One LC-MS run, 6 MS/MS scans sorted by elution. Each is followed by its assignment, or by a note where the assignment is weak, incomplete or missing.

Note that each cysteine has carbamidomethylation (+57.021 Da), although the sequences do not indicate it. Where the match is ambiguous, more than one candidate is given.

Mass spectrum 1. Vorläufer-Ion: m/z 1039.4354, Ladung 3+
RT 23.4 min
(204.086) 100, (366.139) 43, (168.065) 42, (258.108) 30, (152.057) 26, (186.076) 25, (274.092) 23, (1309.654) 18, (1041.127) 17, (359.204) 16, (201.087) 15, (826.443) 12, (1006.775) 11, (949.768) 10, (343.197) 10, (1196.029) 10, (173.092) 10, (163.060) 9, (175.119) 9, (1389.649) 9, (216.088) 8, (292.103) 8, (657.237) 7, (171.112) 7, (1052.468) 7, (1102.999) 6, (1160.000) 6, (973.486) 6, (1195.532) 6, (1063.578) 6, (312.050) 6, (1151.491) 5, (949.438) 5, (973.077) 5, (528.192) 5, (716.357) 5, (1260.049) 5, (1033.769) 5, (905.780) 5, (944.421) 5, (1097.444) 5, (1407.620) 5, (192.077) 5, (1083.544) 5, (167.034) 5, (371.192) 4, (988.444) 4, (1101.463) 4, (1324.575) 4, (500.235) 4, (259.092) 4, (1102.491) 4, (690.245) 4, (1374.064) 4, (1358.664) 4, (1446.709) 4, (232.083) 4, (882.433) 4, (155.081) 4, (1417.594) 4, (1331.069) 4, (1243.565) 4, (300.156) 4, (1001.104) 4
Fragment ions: y1 +R at 175.119; y3 +PS at 359.204; y9 at 1052.468; y12 +PEE at 1407.620; y21++ at 1151.491; b2 +AE at 201.087; b3 +G at 258.108; b4 +L at 371.192; b5 +E at 500.235; y8-H3PO4 at 826.443; y10-H3PO4 at 1083.544; y13-H3PO4 at 1446.709; y17-H3PO4++ at 944.421; y21-H3PO4++ at 1102.491; y22-H3PO4++ at 1160.000; y23-H3PO4++ at 1195.532; y24-H3PO4++ at 1260.049; y25-H3PO4++ at 1324.575; a2 at 173.092; a4 at 343.197; parent-H3PO4+++ at 1006.775; EGL internal at 300.156; y21-H3PO4++ iso1 at 1102.999; y23-H3PO4++ iso1 at 1196.029
Ranked matches:
#1 AEGLEEADTGASGCHSHPEEQPTSIS(ph)PSR (prob. 75%)
#2 AEGLEEADTGASGCHSHPEEQPTS(ph)ISPSR (prob. 15%)
The fragments leave the site open.

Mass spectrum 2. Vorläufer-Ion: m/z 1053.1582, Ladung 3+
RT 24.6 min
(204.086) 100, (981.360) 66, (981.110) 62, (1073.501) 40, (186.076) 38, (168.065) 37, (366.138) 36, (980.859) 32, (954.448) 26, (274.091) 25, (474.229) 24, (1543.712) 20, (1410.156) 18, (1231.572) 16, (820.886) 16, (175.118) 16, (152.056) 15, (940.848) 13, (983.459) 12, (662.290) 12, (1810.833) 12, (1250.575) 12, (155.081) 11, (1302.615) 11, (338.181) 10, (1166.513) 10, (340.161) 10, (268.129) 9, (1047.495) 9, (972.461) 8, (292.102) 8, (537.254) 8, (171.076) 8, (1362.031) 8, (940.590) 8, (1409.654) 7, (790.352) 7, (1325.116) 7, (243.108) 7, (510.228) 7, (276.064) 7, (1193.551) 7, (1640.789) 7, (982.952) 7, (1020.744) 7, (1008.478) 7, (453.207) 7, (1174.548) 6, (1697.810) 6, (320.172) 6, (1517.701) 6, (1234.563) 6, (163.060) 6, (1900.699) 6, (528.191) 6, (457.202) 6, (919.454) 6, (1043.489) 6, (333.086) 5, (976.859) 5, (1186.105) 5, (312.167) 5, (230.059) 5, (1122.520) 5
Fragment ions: y1 +R at 175.118; y4 +P(ox)GE at 474.229; y6 +GM at 662.290; y7 +Q at 790.352; y10 +P(ox)GL at 1073.501; y10++ at 537.254; y11 +T at 1174.548; y12 +G at 1231.572; y13 +A at 1302.615; y16 +P(ox)GA at 1543.712; y17++ +P at 820.886; y19 +P(ox)G at 1810.833; y20++ +P at 954.448; y21++ +G at 982.952; y31++ at 1409.654; b4 at 243.108; b5 +P at 340.161; b6 +P(ox) at 453.207; b7 +G at 510.228; b14 at 1122.520; b15 +A at 1193.551; b16 +G at 1250.575; b19 +PP(ox)G at 1517.701; y4-NH3 at 457.202; b25-H2O++ at 983.459; a5 at 312.167; GPP(ox) internal at 268.129; y31++ iso1 at 1410.156
Ranked matches:
#1 GGAGPP(ox)GP(ox)EGGKGAAGPP(ox)GPP(ox)GAAGTP(ox)GLQGMP(ox)GER (prob. 75%)

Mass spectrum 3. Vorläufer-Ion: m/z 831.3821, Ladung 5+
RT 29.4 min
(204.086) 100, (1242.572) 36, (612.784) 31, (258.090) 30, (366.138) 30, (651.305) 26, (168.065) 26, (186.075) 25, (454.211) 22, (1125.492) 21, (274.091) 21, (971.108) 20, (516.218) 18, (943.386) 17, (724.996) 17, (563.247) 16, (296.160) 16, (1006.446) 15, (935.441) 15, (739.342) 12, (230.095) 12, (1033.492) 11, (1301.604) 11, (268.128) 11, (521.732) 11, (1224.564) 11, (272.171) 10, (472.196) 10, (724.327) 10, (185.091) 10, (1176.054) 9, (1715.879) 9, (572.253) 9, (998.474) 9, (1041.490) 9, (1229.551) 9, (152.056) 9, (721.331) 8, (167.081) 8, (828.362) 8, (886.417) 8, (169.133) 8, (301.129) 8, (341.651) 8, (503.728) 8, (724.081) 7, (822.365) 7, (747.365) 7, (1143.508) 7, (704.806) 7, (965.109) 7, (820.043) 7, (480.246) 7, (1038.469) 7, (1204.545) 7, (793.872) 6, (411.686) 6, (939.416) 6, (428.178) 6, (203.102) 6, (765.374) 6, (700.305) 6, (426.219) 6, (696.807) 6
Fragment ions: y2 +PR at 272.171; y12++ at 704.806; y17++ at 939.416; y19++ +PT at 1038.469; y20+++ +P at 724.996; y23++ +PST at 1229.551; y23+++ at 820.043; y27+++ at 971.108; b2 +HY at 301.129; b4 +TN at 516.218; b6 +PS at 700.305; b7 +Q at 828.362; b8 +D at 943.386; b8++ at 472.196; b9++ +V at 521.732; b10 +T at 1143.508; b10++ at 572.253; b11 +V at 1242.572; b6-H2O++ at 341.651; b10-H2O at 1125.492; b10-H2O++ at 563.247; b11-H2O at 1224.564; b11-H2O++ at 612.784; TPP internal at 296.160; PSQD internal at 428.178; VPCP internal at 454.211; PSTPP internal at 480.246
Ranked matches:
#1 HYTNPSQDVTVPCPVPSTPPTPSPSTPPTPSP(ox)SCCHPR (prob. 5%)
#2 HYTNPSQDVTVPCPVPSTPPTPSPSTP(ox)PTPSPSCCHPR (prob. 5%)
#3 HYTNPSQDVTVPCPVPSTPPTPSPSTPP(ox)TPSPSCCHPR (prob. 5%)
#4 HYTNPSQDVTVPCPVPSTPPTPSPSTPPTP(ox)SPSCCHPR (prob. 5%)
The fragments leave the site open.

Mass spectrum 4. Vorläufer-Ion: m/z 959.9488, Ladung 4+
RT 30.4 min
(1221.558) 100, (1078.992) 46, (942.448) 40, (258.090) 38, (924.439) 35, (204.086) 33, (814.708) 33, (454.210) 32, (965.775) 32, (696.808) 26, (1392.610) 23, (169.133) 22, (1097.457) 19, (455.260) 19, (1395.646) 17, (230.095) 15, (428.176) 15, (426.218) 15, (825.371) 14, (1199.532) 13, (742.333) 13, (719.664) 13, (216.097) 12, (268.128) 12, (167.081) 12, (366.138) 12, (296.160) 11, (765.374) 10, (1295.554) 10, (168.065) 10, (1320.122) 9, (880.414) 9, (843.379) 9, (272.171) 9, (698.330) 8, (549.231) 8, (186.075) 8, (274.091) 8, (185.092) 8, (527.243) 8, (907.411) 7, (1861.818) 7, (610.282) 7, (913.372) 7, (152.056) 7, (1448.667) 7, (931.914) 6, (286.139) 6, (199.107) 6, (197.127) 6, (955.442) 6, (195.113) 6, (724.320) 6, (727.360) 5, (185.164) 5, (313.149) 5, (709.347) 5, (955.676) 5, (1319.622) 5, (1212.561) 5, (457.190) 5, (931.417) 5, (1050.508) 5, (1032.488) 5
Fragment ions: y2 +PR at 272.171; y7 at 913.372; y7++ at 457.190; y9 +PS at 1097.457; y9++ at 549.231; y11 +PT at 1295.554; y12 +P at 1392.610; y12++ at 696.808; y17 at 1861.818; y17++ at 931.417; y20++ +PPT at 1078.992; y20+++ at 719.664; y23++ +PST at 1221.558; y23+++ at 814.708; y25++ +PV at 1319.622; y27+++ +PC at 965.775; y29+++ +TV at 1032.488; b2 +TN at 216.097; b3 +P at 313.149; b7 at 742.333; b8 +T at 843.379; b9 +V at 942.448; b11 +PC at 1199.532; b13 +PV at 1395.646; y23-H2O++ at 1212.561; b7-H2O at 724.320; b8-H2O at 825.371; b9-H2O at 924.439; parent-H2O++++ at 955.442; PS-H2O internal at 167.081; VP-CO internal at 169.133; PS internal at 185.092; PP internal at 195.113; VP internal at 197.127; TP internal at 199.107; PC-CO internal at 230.095; PC internal at 258.090; PST-H2O internal at 268.128; PST internal at 286.139; TPP internal at 296.160; PSQD internal at 428.176; VPCP internal at 454.210; PSQDV internal at 527.243; y17++ iso1 at 931.914; y25++ iso1 at 1320.122
Ranked matches:
#1 TNPSQDVTVPCPVPSTPPTPSPSTPPTPSPSCCHPR (prob. 90%)
PTMs: only the fixed ones
Calculated mass: 3835.7604 Da
Precursor mass error: +1.5 ppm
Cleavages seen: 14 of 35
Stretches of unproven order: T1-N2, S4-V7, P10-C11, P12-V13, P14-T16, P17-T19, P20-T24, P26-T27, P28-S29, P30-H34, P35-R36

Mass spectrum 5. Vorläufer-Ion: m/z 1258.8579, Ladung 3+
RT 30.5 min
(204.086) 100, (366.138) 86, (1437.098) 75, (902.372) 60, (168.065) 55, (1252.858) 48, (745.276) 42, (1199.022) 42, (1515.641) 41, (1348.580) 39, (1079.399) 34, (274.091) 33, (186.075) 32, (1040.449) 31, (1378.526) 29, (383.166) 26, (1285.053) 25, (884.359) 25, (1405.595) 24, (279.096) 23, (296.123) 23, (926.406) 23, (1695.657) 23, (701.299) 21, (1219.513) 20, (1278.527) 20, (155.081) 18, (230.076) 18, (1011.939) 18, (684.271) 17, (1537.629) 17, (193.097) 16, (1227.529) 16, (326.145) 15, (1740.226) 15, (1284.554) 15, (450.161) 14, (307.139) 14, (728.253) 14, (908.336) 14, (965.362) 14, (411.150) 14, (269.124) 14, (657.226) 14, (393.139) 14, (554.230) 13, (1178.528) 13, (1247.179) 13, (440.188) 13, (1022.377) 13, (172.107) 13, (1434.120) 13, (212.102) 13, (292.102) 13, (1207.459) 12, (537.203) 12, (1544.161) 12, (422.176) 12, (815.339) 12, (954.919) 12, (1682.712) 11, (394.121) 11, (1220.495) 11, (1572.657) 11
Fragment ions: y15-H2O++ at 815.339; a3 at 394.121; parent-H2O+++ at 1252.858
Ranked matches:
#1 CTCKLGFAGDGYQCSPIDPCRAGN(deam)GGCHGLATCR (prob. 45%)
#2 CTCKLGFAGDGYQ(deam)CSPIDPCRAGNGGCHGLATCR (prob. 5%)

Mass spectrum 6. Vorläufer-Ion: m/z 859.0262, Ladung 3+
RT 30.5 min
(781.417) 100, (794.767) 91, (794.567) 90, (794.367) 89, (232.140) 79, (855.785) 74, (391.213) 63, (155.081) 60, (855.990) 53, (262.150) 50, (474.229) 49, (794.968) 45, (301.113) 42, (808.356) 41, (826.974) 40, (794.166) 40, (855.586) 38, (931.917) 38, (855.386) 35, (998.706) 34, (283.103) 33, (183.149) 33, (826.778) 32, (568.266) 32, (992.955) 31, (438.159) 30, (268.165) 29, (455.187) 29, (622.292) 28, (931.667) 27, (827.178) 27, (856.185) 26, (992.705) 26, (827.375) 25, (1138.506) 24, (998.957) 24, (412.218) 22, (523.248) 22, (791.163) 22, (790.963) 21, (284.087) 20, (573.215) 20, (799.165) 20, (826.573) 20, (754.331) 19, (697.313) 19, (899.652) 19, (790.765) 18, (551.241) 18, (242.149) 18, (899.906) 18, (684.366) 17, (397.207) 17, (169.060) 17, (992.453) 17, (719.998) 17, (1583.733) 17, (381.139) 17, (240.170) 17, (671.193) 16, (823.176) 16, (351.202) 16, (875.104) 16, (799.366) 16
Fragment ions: y2 +SR at 262.150; y4 +PD at 474.229; y6 +PI at 684.366; y7 +P at 781.417; y7++ at 391.213; b5-H3PO4 at 671.193
Ranked matches:
#1 S(ph)RS(ph)PT(ph)PPSSAGLGSNSAPPIPDSR (prob. 35%)

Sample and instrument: Tissue samples come in paired C and N pieces from nine donors (G2–G10), possibly cancer and adjacent normal tissue. Plasma and RB samples were processed in triplicate with additional pretreatment variants (SMSC, RPR). Proteolytic enzyme: trypsin. MS/MS fragmentation: HCD.